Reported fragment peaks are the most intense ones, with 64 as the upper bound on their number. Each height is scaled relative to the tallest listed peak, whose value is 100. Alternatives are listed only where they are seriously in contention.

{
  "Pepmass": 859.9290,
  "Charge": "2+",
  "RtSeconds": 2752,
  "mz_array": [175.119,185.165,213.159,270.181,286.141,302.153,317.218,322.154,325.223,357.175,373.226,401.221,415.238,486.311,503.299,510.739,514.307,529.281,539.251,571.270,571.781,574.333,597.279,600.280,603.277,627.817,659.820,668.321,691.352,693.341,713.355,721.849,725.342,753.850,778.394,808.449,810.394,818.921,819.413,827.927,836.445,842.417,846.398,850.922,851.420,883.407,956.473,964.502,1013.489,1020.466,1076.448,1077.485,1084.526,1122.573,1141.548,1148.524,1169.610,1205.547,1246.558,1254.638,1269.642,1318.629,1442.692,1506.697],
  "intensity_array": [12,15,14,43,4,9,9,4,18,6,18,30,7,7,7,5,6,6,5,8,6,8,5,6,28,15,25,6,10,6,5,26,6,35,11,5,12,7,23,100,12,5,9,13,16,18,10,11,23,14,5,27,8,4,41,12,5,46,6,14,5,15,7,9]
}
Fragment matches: 175.119 (y1+) | 185.165 (a2+) | 213.159 (b2+) | 270.181 (b3+) | 302.153 (int(LGM)) | 322.154 (y2+) | 373.226 (a4+) | 401.221 (b4+) | 415.238 (int(LGMI)) | 486.311 (a5+) | 510.739 (y8++) | 514.307 (b5+) | 539.251 (y9++) | 597.279 (y4+) | 603.277 (y11++) | 627.817 (y12-CH4SO++) | 659.820 (y12++) | 668.321 (y5+) | 691.352 (y6-CH4SO+) | 693.341 (y13-CH4SO++) | 721.849 (y14-CH4SO++) | 725.342 (y13++) | 753.850 (y14++) | 778.394 (y15-CH4SO++) | 808.449 (a9+) | 810.394 (y15++) | 819.413 (y7-CH4SO+) | 827.927 (prec-CH4SO++) | 836.445 (b9+) | 850.922 (prec-H2O++) | 851.420 (prec-NH3++) | 883.407 (y7+) | 956.473 (y8-CH4SO+) | 964.502 (b10+) | 1013.489 (y9-CH4SO+) | 1020.466 (y8+) | 1077.485 (y9+) | 1084.526 (y10-CH4SO+) | 1122.573 (b12+) | 1141.548 (y11-CH4SO+) | 1148.524 (y10+) | 1205.547 (y11+) | 1254.638 (y12-CH4SO+) | 1269.642 (b13+) | 1318.629 (y12+) | 1442.692 (y14-CH4SO+) | 1506.697 (y14+)
Suggested sequence: VLGMIGAGHQSAFQM(+15.99)R
Assignment confidence: 99%
Other possibilities: -
Modified residues: oxidation on M15; Chemical formula: C73H119N23O21S2; Calculated mass: 1717.8392 Da; Error: +2.5 ppm; Stretches of unproven order: none

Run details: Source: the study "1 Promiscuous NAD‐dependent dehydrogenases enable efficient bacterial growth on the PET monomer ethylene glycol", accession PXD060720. Derived from Paracoccus denitrificans SD1. The peptides come from proteins digested with trypsin. Acquired on Orbitrap Exploris 480 with HCD.